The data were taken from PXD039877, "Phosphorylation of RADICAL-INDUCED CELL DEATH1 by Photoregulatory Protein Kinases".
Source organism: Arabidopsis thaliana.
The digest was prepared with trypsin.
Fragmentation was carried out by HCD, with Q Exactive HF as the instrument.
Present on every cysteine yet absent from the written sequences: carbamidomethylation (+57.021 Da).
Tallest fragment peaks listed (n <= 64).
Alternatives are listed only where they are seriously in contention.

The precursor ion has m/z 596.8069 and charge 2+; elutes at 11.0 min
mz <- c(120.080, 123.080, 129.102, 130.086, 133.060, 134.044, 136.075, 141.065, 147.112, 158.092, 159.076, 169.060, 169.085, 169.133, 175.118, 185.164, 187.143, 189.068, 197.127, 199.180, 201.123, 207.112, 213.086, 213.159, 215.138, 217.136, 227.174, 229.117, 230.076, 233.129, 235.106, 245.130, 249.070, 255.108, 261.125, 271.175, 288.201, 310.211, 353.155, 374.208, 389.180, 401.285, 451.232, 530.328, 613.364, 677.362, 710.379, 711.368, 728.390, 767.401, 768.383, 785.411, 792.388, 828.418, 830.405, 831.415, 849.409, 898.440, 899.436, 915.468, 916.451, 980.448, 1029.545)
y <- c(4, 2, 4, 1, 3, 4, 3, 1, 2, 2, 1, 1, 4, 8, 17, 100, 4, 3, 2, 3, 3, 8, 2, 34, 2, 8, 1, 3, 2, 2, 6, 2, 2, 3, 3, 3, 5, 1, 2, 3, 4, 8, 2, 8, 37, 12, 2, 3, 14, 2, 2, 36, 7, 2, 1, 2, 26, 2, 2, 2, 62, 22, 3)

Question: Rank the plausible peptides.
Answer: VIMGN[Deamidated]M[Oxidation]ELLR
How sure: 99%

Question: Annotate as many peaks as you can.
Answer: 175.118 [y1], 288.201 [y2], 401.285 [y3], 530.328 [y4], 677.362 [y5], 792.388 [y6], 849.409 [y7], 980.448 [y8], 213.159 [b2], 158.092 [y1-NH3], 271.175 [y2-NH3], 613.364 [y5-CH4SO], 728.390 [y6-CH4SO], 785.411 [y7-CH4SO], 916.451 [y8-CH4SO], 185.164 [a2], 189.068 [MG internal], 199.180 [LL-CO internal], 217.136 [IM-CO internal], 227.174 [LL internal], 245.130 [IM internal]

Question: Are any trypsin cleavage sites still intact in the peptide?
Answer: No missed cleavages.

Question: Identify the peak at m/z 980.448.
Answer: Identity of m/z 980.448: y8 - the last 8 residues (MGNMELLR), charge 1+.